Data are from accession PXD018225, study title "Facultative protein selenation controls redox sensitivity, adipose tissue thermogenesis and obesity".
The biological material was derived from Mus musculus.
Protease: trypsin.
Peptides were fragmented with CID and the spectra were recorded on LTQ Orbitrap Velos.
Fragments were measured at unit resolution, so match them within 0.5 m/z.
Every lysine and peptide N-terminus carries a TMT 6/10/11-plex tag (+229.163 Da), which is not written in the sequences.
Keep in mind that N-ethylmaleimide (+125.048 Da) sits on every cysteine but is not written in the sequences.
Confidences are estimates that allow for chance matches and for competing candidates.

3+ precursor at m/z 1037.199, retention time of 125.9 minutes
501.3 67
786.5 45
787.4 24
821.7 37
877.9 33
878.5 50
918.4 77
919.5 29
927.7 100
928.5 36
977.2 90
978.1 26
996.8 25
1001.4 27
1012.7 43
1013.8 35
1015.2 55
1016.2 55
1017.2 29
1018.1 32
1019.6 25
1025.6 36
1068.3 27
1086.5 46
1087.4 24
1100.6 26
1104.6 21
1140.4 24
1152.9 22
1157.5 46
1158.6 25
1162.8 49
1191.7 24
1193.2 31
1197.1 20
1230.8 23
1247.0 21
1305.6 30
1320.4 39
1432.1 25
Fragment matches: 501.3 = y4 | 786.5 = y7 | 1086.5 = y10 | 1157.5 = y11 | 918.4 = b7 | 821.7 = b13(2+) | 877.9 = b14(2+) | 927.7 = b15(2+) | 977.2 = b16(2+) | 1012.7 = b17(2+) | 1162.8 = b20(2+) | 1305.6 = b23(2+) | 1140.4 = y11-NH3 | 1230.8 = b22-H2O(2+) | 1100.6 = a9 | 787.4 = y7 isotope | 919.5 = b7 isotope | 1087.4 = y10 isotope | 1158.6 = y11 isotope
Likeliest peptide: NMITGTAPLDGCILVVAANDGPMPQTR - toss-up
Precursor neutral mass: 3108.575 Da